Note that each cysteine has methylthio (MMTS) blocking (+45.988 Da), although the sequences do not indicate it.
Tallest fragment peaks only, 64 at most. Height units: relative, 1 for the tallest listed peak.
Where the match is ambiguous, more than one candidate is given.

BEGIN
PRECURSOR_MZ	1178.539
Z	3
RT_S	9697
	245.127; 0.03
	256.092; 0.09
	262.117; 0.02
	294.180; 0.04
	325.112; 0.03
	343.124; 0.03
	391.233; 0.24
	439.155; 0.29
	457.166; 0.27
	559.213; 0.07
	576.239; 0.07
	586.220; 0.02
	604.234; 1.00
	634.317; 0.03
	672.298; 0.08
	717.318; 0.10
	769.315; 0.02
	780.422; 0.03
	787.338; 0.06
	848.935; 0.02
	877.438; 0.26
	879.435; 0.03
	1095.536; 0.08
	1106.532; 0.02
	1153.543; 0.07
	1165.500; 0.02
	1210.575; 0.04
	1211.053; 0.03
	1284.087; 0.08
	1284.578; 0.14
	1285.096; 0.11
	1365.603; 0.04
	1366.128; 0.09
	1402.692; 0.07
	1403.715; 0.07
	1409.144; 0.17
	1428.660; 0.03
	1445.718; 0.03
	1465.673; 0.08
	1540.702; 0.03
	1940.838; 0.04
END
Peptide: [Gln->pyro-Glu]-QGSSNFISYFDDMSFEHRPSILDGSVNEPFK
Est. probability: 90%
Modifications: cyclisation to pyroglutamate on the N-terminus
Monoisotopic mass: 3532.5881 Da
Explained intensity: 75%
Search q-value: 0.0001
Protein's organism: Saccharomyces cerevisiae
Peak labels: {"245.127": "internal PF", "256.092": "b3", "262.117": "internal NF", "294.180": "y2", "325.112": "b4-H2O", "343.124": "b4", "391.233": "y3", "439.155": "b5-H2O", "457.166": "b5", "576.239": "a6", "586.220": "b6-H2O", "604.234": "b6", "634.317": "y5", "717.318": "b7", "877.438": "y8", "1095.536": "y19²⁺", "1284.087": "y22²⁺", "1284.578": "y22²⁺+i", "1409.144": "y24²⁺", "1465.673": "y25²⁺"}

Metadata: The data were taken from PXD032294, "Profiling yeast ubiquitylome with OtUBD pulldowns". Organism: Saccharomyces cerevisiae. Experimental condition: material: whole cell lysate, affinity pulldown eluate; medium: YPD; time: mid-exponential phase. enzyme=trypsin. Measured on Q Exactive.